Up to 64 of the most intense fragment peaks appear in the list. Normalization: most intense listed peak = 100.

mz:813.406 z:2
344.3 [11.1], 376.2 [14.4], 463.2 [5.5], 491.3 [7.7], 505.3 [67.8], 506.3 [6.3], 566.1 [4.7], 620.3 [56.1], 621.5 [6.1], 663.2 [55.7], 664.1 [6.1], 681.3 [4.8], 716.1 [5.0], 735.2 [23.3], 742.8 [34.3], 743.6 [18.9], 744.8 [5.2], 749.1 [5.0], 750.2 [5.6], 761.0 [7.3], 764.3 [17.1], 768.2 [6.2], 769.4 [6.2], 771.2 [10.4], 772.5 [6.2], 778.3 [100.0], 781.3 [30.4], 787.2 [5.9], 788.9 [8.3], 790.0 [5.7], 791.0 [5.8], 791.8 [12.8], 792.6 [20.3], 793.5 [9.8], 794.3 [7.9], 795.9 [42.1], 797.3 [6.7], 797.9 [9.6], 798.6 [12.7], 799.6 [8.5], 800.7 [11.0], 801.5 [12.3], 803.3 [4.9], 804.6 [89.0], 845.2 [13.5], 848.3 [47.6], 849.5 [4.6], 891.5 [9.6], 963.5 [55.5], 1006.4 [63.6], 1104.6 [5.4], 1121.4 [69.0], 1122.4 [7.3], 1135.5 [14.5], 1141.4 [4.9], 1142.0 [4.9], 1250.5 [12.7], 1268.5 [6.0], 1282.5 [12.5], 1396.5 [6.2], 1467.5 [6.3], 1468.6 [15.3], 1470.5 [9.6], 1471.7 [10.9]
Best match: [+229.1629]-NFGDDIDDEK[+229.1629]
Match confidence: 99%
Matched intensity: 63%
Bonds covered: 8 of 9
Species: Mus musculus
Fragment matches: b1 (344.3) | y1 (376.2) | a2 (463.2) | b2 (491.3) | y2 (505.3) | y2 isotope (506.3) | y3 (620.3) | b4 (663.2) | b4 isotope (664.1) | y4 (735.2) | a5 (750.2) | b5 (778.3) | precursor-H2O 2+ (804.6) | y5 (848.3) | y5 isotope (849.5) | b6 (891.5) | y6 (963.5) | b7 (1006.4) | b8 (1121.4) | b8 isotope (1122.4) | y8 (1135.5) | b9 (1250.5) | y9 (1282.5)

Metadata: This sample is of Mus musculus origin. The proteins had been digested by trypsin. The experiment used CID for fragmentation. MS2 resolution: low (0.5 m/z tolerance).